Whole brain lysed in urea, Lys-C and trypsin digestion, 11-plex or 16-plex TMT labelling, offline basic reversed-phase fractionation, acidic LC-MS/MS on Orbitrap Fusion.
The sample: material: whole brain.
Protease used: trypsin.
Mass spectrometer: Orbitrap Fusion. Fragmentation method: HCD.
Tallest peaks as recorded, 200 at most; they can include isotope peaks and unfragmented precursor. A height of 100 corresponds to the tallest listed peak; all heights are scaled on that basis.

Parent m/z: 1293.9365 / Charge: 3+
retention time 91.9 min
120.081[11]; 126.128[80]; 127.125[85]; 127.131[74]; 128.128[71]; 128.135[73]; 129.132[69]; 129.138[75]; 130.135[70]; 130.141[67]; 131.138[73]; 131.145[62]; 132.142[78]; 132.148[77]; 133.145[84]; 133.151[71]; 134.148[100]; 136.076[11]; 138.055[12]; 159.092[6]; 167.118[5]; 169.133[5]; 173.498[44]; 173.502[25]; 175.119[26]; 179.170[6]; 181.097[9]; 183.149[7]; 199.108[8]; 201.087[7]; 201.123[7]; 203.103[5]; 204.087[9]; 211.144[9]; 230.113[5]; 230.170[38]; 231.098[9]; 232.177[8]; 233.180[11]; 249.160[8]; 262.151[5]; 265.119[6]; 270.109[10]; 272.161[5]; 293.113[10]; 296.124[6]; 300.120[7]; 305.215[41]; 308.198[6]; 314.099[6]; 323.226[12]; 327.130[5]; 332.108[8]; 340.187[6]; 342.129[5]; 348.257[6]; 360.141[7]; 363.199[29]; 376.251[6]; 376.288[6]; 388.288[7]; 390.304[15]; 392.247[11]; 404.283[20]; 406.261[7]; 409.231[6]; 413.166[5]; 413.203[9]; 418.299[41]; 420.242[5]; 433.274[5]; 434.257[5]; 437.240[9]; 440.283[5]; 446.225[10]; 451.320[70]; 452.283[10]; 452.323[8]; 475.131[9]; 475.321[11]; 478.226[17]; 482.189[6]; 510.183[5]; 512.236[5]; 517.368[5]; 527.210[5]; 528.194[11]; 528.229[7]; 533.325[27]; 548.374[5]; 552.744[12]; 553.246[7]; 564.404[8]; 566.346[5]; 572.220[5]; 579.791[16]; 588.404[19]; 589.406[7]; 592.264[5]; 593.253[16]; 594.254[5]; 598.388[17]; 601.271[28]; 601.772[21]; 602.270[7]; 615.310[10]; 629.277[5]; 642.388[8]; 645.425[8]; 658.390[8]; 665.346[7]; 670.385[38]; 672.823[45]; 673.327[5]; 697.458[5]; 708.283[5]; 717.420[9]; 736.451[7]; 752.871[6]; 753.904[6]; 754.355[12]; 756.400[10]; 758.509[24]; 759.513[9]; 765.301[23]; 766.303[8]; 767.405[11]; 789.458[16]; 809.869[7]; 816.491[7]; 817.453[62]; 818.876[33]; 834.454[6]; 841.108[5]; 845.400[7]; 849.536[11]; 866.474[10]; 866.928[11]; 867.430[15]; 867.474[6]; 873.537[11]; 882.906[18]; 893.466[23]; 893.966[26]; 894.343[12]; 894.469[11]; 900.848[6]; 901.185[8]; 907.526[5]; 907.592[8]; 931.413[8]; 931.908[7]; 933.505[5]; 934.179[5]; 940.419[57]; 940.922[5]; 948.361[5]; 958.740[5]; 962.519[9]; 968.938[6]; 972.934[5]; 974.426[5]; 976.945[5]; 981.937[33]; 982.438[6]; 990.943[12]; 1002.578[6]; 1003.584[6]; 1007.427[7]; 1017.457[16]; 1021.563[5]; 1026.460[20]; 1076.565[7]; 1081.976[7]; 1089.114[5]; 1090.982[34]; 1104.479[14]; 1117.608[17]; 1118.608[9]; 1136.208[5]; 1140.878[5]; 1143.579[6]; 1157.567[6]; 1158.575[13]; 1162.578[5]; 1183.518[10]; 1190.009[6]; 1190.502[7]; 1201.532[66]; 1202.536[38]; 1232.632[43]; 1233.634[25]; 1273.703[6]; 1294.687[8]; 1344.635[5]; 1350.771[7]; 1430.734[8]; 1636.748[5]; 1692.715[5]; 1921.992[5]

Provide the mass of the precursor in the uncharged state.
3878.788 Da, the result of (m/z minus 1.00728) times 3.

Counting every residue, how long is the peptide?
Its length is 34 residues.

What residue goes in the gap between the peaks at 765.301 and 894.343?
Observed 129.042, residue mass 129.043, matched to glutamate (E).

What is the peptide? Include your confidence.
[+304.2071]-LGLGIDEDDPTVDDTSAAVTEEMPPLEGDDDTSR
Match confidence: probable

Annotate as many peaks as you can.
ion	m/z
tag reporter	126.128
tag reporter	127.125
tag reporter	127.131
tag reporter	128.128
tag reporter	128.135
tag reporter	129.132
tag reporter	129.138
tag reporter	130.135
tag reporter	130.141
tag reporter	131.138
tag reporter	131.145
tag reporter	132.142
tag reporter	132.148
tag reporter	133.145
tag reporter	133.151
tag reporter	134.148
y1	175.119
int SAA	230.113
y2	262.151
int AVT	272.161
tag ion	305.215
int PPL	308.198
int DDT-H2O	314.099
int DDT	332.108
int PLE	340.187
int TEE-H2O	342.129
int TEE	360.141
y3	363.199
a1	390.304
int DPTV	413.203
b1	418.299
int PPLE	437.240
int DEDD	475.131
b2	475.321
y4	478.226
int PLEGD	512.236
int PTVDD	528.229
y10(2+)	552.744
y10(2+) M+1	553.246
b3	588.404
b3 M+1	589.406
y11-H2O(2+)	592.264
y5	593.253
y5 M+1	594.254
y11(2+)	601.271
y11(2+) M+1	601.772
y11(2+) M+2	602.270
int PTVDDT	629.277
b4	645.425
y6	708.283
b5	758.509
b5 M+1	759.513
y7	765.301
y7 M+1	766.303
b6	873.537
y8	894.343
y17(2+)	931.413
y17(2+) M+1	931.908
b7	1002.578
b7 M+1	1003.584
y9	1007.427
y10	1104.479
b8	1117.608
b8 M+1	1118.608
y11-H2O	1183.518
y11	1201.532
y11 M+1	1202.536
b9	1232.632
b9 M+1	1233.634
b11	1430.734

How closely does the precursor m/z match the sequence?
That is an error of +4.6 ppm, since the calculated m/z is 1293.9306.

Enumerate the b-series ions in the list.
b1, b2, b3, b4, b5, b6, b7, b8, b9 and b11.

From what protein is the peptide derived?
Heat shock protein HSP 90-alpha (Hsp90aa1, P82995), residues 695 to 728; it is shared, with other genes numbering 1.

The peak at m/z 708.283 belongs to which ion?
You are looking at y6 at m/z 708.283, which corresponds to the last 6 residues (DDDTSR), charge 1+.